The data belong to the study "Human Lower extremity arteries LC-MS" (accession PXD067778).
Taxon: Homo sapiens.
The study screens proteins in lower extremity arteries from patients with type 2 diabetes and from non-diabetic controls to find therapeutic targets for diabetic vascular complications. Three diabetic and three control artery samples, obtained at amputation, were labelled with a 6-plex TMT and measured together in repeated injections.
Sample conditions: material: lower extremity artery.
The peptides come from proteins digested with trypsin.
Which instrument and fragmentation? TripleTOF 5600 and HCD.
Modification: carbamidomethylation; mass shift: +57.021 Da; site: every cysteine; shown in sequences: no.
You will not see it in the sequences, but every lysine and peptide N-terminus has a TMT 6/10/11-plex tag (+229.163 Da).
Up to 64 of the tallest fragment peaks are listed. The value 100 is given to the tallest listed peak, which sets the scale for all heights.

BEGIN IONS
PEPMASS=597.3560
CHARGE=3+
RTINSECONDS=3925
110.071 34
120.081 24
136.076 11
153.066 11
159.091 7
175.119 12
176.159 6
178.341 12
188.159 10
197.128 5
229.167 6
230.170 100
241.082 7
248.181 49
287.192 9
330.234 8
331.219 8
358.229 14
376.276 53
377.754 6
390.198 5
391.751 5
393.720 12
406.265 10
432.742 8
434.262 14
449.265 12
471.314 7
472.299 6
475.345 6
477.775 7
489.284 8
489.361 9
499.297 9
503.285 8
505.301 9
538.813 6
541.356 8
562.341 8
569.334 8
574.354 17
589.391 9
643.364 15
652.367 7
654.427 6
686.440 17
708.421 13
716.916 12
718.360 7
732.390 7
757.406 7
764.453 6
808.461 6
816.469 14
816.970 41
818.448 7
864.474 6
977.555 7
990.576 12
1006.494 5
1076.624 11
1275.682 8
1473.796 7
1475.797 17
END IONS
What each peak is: nothing assigned
Best hit: unassigned